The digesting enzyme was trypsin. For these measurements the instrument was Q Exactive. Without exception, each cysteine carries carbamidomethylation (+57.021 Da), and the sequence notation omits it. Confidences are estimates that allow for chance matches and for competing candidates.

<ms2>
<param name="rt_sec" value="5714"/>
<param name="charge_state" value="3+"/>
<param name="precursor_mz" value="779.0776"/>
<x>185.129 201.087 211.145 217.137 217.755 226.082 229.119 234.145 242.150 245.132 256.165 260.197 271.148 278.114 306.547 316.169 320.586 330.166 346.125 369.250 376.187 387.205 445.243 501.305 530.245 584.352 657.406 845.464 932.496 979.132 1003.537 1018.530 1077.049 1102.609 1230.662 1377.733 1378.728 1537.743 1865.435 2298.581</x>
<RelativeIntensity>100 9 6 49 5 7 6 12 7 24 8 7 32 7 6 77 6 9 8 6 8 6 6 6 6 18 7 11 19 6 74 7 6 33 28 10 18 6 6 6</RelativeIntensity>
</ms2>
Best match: ALMLAETDLFQVASGMRPAVSK (very high)
PTMs: none
Formula: C102H171N27O31S2
Calculated mass: 2334.2076 Da
Share of listed intensity explained: 73%
Bond coverage: 11 of 21
Observed mass: 2334.211 Da
Residues the ladder does not order: A1-L2, L4-L9, G15-M16, P18-V20, S21-K22
Assigned peaks: y2 234.15 | y5 501.31 | y6 657.41 | y8 845.46 | y9 932.50 | y10 1003.54 | y11 1102.61 | y12 1230.66 | y13 1377.73 | b2 185.13 | b3 316.17 | y5-H2O 2+ 242.15 | int. AE 201.09 | int. LM-CO 217.14 | int. DL 229.12 | int. LM 245.13 | int. TDL 330.17 | int. ETD 346.13 | int. DLF 376.19